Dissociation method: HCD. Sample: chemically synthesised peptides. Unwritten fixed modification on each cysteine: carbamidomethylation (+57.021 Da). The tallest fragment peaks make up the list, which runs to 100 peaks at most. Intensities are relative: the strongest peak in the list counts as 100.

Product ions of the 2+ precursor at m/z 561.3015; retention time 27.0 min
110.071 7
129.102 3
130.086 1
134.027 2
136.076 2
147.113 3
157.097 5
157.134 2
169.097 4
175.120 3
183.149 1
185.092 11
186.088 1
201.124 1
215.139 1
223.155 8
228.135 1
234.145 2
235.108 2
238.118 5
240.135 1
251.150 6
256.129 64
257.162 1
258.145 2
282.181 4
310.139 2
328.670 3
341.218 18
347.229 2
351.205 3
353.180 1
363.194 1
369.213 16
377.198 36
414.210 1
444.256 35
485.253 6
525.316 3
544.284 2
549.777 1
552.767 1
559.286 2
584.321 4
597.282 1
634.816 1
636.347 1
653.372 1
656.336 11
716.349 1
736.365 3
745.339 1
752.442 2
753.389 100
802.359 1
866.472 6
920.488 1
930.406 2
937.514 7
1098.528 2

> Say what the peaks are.
157.097 -> a2, 169.097 -> int PA, 175.120 -> y1, 185.092 -> b2, 228.135 -> a3, 238.118 -> b3-H2O, 256.129 -> b3, 282.181 -> int PAL, 310.139 -> int PPD, 328.670 -> y6++, 341.218 -> a4, 351.205 -> b4-H2O, 369.213 -> b4, 377.198 -> y7++, 444.256 -> y4, 559.286 -> y5, 656.336 -> y6, 736.365 -> y7-NH3, 753.389 -> y7, 866.472 -> y8, 920.488 -> y9-NH3, 937.514 -> y9

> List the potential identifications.
SPALPPDPTAR (99%)

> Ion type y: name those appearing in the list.
y1, y4, y5, y6, y7, y8 and y9.

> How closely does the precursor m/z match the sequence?
The error is +0.7 ppm relative to the theoretical m/z of 561.3011.

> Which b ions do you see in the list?
b2, b3 and b4.